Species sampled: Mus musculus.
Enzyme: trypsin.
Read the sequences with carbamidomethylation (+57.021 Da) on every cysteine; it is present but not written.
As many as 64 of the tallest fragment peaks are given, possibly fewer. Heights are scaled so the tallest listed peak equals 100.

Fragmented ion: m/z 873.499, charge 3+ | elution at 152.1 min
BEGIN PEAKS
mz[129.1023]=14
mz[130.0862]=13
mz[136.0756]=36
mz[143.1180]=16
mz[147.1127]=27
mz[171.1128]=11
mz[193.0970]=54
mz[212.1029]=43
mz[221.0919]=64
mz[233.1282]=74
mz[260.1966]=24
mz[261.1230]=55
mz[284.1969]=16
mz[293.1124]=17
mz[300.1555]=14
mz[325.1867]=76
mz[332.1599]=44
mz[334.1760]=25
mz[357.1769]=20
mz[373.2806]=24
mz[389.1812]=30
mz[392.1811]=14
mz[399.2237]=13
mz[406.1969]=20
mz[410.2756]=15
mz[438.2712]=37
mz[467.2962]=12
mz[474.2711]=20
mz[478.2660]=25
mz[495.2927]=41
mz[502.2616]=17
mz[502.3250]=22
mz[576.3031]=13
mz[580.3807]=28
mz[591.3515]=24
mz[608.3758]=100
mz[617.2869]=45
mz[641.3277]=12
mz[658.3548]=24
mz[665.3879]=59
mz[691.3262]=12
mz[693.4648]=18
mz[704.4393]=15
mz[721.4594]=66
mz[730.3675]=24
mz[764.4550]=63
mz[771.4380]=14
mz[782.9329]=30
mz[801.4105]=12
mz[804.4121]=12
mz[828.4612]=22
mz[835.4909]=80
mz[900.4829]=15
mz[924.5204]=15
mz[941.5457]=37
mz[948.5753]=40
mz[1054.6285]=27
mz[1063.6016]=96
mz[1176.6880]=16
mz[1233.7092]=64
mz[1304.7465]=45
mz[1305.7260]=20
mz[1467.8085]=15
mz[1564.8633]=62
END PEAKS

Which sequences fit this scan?
  GYIPNLLGIIPYAGIDLAVYELLK - 0.99

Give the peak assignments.
608.3758 (int(PNLLGI)); 1063.6016 (y9); 835.4909 (y7); 325.1867 (int(IPN)); 233.1282 (int(PY-CO)); 221.0919 (b2); 1233.7092 (y11); 764.4550 (y6); 1564.8633 (y14); 665.3879 (y5); 261.1230 (int(PY)); 193.0970 (a2); 1304.7465 (y12); 332.1599 (int(PYA)); 212.1029 (int(PN)); 495.2927 (int(PNLLG)); 948.5753 (y8); 438.2712 (int(IPNL)); 941.5457 (b9); 136.0756 (Y immonium); 389.1812 (int(PYAG)); 782.9329 (y14++); 1054.6285 (b10); 147.1127 (y1); 334.1760 (b3); 373.2806 (y3); 260.1966 (y2); 658.3548 (b6); 502.3250 (y4); 828.4612 (b8); 406.1969 (int(YEL)); 357.1769 (int(AGID)); 293.1124 (int(YE)); 143.1180 (int(LG-CO)); 284.1969 (int(LLG)); 1176.6880 (y10); 1467.8085 (y13); 924.5204 (y17++); 771.4380 (b7); 392.1811 (int(VYE)); 129.1023 (y1-H2O); 300.1555 (int(DLA)); 399.2237 (int(GIDL)); 130.0862 (y1-NH3); 641.3277 (b6-NH3); 171.1128 (int(LG))

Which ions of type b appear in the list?
b2, b3, b6, b7, b8, b9 and b10.